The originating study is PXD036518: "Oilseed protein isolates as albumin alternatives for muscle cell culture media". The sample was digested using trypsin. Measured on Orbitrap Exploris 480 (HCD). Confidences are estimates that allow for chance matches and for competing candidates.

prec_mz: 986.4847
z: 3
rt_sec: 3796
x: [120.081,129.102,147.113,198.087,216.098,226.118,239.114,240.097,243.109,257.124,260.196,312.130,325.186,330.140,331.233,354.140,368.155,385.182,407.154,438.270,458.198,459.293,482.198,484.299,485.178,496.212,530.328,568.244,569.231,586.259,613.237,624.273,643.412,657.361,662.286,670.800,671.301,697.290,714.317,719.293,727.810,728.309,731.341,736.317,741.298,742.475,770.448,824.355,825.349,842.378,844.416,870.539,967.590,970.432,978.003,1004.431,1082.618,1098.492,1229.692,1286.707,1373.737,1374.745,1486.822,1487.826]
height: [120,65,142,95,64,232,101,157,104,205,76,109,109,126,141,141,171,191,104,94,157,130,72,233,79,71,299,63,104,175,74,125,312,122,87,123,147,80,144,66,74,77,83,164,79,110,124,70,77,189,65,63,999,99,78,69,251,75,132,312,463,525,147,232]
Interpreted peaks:
147.113	y1
260.196	y2
331.233	y3
459.293	y4
530.328	y5
643.412	y6
742.475	y7
870.539	y8
967.590	y9
484.299	y9^2
1082.618	y10
1229.692	y11
1286.707	y12
1373.737	y13
1486.822	y14
330.140	b4
458.198	b5
586.259	b6
714.317	b7
842.378	b8
970.432	b9
1098.492	b10
129.102	y1-H2O
312.130	b4-H2O
568.244	b6-H2O
569.231	b6-NH3
697.290	b7-NH3
825.349	b8-NH3
198.087	SQ-H2O internal
216.098	SQ internal
226.118	PQ internal
243.109	QN internal
257.124	QQ internal
325.186	PQV internal
385.182	QQQ internal
407.154	SGFD internal
438.270	PQVL internal
120.081	imm(F)
1374.745	y13+i
1487.826	y14+i
Candidate: GGSQQQQQQQQNMLSGFDPQVLAQALK (firm, 99%)
Chemical formula: C124H201N39O43S; Intensity explained: 75%; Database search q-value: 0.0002; Termini: one end was not made by the enzyme